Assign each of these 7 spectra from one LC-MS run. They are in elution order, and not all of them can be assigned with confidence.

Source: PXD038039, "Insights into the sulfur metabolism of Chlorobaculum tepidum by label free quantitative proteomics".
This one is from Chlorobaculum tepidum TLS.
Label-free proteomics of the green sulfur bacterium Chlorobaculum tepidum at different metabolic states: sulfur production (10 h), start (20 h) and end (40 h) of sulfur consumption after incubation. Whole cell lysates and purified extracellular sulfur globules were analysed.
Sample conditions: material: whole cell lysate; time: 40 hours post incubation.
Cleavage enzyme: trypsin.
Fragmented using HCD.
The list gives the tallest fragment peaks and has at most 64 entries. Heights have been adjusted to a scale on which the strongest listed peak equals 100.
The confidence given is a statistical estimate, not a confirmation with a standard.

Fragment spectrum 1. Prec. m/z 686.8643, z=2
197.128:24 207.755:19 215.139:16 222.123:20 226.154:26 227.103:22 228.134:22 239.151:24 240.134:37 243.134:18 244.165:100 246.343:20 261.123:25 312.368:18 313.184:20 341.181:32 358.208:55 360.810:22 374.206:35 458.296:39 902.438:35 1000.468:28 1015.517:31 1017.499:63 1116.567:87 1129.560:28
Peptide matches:
1. KQVW[Oxidation]DASAINPK [35%]
Interpreted peaks: 226.154 y2-H2O; 228.134 QV internal; 239.151 b2-H2O; 240.134 b2-NH3; 244.165 y2; 341.181 y3-NH3; 358.208 y3; 902.438 b8; 1000.468 y9-NH3; 1015.517 b9; 1017.499 y9; 1116.567 y10; 1129.560 b10

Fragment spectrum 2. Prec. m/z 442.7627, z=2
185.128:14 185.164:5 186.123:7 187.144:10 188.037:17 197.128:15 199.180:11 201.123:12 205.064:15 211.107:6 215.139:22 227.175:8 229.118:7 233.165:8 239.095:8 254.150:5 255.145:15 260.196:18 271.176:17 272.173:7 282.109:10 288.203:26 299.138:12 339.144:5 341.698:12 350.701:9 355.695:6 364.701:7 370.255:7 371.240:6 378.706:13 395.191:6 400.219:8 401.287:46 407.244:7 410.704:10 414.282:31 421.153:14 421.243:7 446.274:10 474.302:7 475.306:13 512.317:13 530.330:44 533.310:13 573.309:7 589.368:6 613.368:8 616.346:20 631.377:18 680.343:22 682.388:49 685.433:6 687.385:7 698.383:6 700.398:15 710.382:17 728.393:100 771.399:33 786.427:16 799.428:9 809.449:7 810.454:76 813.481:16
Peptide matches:
1. ALS[Dehydrated]TEILR [75%]
2. ALST[Dehydrated]EILR [15%]
Same sequence; the site is what is uncertain.
Interpreted peaks under the best match: 185.128 b2; 254.150 b3; 271.176 y2-NH3; 288.203 y2; 341.698 y6-H2O++; 350.701 y6++; 401.287 y3; 407.244 y7++; 512.317 y4-H2O; 530.330 y4; 613.368 y5-H2O; 631.377 y5; 682.388 y6-H2O; 700.398 y6; 813.481 y7

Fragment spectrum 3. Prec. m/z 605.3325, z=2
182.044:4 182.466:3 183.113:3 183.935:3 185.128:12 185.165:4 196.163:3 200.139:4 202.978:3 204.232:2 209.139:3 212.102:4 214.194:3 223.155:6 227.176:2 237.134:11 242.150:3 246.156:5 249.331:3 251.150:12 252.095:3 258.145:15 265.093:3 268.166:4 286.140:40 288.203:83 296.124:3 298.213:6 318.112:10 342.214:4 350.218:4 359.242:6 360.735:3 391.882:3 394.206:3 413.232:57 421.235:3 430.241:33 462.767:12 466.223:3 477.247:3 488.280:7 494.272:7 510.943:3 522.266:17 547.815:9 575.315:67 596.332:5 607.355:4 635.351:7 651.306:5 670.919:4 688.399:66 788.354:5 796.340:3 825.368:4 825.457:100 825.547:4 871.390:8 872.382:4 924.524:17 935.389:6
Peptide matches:
1. DGLVHISEIAR [99%]
PTMs: none | Precursor mass error: -0.7 ppm | Intensity explained: 66% | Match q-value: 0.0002 | Peptide ends: one end was not made by the enzyme
Interpreted peaks: 185.128 IA internal; 209.139 VH-CO internal; 223.155 HI-CO internal; 237.134 VH internal; 246.156 y2; 251.150 HI internal; 258.145 a3; 286.140 b3; 342.214 y3-NH3; 350.218 LVH internal; 359.242 y3; 413.232 y7++; 462.767 y8++; 488.280 y4; 494.272 a5; 522.266 b5; 547.815 y10++; 575.315 y5; 596.332 prec-H2O++; 607.355 a6; 635.351 b6; 688.399 y6; 825.457 y7; 924.524 y8

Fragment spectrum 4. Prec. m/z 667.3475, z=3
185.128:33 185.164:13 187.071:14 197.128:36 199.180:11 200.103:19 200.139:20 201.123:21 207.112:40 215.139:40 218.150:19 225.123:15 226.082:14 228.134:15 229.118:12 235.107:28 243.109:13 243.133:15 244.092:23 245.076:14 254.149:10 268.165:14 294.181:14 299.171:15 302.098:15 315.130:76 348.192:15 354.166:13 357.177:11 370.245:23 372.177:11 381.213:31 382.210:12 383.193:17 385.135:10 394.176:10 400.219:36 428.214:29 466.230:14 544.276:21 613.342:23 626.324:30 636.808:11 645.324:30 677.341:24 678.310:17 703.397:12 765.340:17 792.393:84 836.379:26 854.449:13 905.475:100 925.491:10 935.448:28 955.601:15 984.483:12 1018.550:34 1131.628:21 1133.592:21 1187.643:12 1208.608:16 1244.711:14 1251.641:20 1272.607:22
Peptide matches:
1. SFIVATEPGILYEM[Oxidation]EKR picked at isotope +1 [30%]
Interpreted peaks: 207.112 a2; 235.107 b2; 348.192 b3; 626.324 y10++; 984.483 y7; 1187.643 y10-CH4SO; 1251.641 y10

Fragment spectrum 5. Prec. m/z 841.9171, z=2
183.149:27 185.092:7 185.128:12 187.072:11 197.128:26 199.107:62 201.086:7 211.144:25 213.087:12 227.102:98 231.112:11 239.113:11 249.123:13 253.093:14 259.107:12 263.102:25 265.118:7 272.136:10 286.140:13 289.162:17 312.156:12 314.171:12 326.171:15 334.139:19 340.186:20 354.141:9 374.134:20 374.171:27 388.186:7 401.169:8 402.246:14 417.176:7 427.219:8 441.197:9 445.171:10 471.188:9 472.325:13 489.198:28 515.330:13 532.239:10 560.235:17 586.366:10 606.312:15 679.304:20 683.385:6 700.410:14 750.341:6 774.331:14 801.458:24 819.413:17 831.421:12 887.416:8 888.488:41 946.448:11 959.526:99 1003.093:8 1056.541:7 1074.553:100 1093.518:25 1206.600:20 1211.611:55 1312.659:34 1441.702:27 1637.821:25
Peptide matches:
1. LAEYLFDDEDALIR [90%]
PTMs: none | Precursor mass error: -0.2 ppm | Intensity explained: 8% | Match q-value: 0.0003 | Peptide ends: one end was not made by the enzyme
Interpreted peaks: 185.128 b2; 314.171 b3; 472.325 y4; 831.421 y7; 946.448 y8; 1093.518 y9; 1206.600 y10

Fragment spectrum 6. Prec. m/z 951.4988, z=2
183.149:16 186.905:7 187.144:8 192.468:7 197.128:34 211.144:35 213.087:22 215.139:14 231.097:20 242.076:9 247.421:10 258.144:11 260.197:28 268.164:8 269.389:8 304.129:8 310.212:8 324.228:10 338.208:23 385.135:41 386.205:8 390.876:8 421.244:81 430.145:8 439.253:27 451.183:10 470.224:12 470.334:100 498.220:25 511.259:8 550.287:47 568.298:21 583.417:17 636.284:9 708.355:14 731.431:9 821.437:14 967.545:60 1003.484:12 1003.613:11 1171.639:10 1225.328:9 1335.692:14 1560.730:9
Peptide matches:
1. [Glu->pyro-Glu]-ELLTEYGFPGDDIPIIK [75%]
Interpreted peaks: 183.149 IP-CO internal; 187.144 LT-CO internal; 197.128 a2; 211.144 IP internal; 213.087 TE-H2O internal; 215.139 LT internal; 231.097 TE internal; 260.197 y2; 310.212 a3; 324.228 IPI internal; 338.208 b3; 385.135 PGDD internal; 421.244 b4-H2O; 439.253 b4; 451.183 TEYG internal; 470.334 y4; 498.220 PGDDI internal; 550.287 b5-H2O; 568.298 b5; 583.417 y5; 967.545 y9; 1171.639 y11

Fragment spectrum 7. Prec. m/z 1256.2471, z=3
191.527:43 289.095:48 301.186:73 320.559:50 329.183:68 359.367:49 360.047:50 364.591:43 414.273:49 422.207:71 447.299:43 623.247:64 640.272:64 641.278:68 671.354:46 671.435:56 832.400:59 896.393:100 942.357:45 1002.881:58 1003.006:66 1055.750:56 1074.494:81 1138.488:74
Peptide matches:
1. AGSIIGDIFFDFDSSALSSEAQEQLNQNAAW[Dioxidation]M[Oxidation]QK [40%]
Interpreted peaks: 301.186 a4; 329.183 b4; 422.207 y3; 623.247 y4-NH3; 640.272 y4; 832.400 y7-CH4SO; 896.393 y7; 1074.494 y9-CH4SO; 1138.488 y9